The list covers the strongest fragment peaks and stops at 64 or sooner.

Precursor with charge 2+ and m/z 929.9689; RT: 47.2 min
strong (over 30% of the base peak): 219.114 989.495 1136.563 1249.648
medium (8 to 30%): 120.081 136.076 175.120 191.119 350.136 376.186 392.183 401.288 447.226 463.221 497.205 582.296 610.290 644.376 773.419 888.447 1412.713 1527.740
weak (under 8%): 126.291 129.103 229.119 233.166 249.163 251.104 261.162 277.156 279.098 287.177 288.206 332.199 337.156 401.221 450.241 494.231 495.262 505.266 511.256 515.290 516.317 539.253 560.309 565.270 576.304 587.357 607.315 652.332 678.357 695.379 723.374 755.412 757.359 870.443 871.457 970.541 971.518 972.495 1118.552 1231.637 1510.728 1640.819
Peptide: AFIDYLFTDEGADIIR [99%]
Mods: none; Formula: C86H127N19O27; Calculated mass: 1857.9149 Da; Error: +4.5 ppm; Matched intensity: 85%; Cleavages seen: 14 of 15; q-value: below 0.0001; From protein: Phosphate-binding protein (DVU_2667, Q728D6); Protein's organism: Nitratidesulfovibrio vulgaris; Order not shown by the fragments: A1-F2
Interpreted peaks:
120.081	imm F
136.076	imm Y
175.120	y1
191.119	a2
219.114	b2
229.119	internal-ID
233.166	internal-FI-CO
249.163	internal-YL-CO
251.104	internal-DY-CO
261.162	internal-FI
277.156	internal-YL
279.098	internal-DY
288.206	y2
332.199	b3
376.186	internal-FID
392.183	internal-IDY
401.288	y3
447.226	b4
505.266	internal-IDYL
516.317	y4
539.253	internal-FIDY
582.296	a5
587.357	y5
610.290	b5
644.376	y6
695.379	a6
723.374	b6
755.412	y7-H2O
773.419	y7
870.443	b7
888.447	y8
989.495	y9
1118.552	y10-H2O
1136.563	y10
1231.637	y11-H2O
1249.648	y11
1412.713	y12
1527.740	y13
1640.819	y14

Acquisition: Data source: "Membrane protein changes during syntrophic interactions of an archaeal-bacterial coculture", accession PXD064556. Species in the dataset: Nitratidesulfovibrio vulgaris str. Hildenborough and Methanococcus maripaludis S2. Recorded for this sample: material: whole cells; medium: CCMA medium, anaerobic, 37 °C; time: stationary phase. The proteins had been digested by trypsin. MS2 spectra: HCD, acquired on Orbitrap Exploris 480.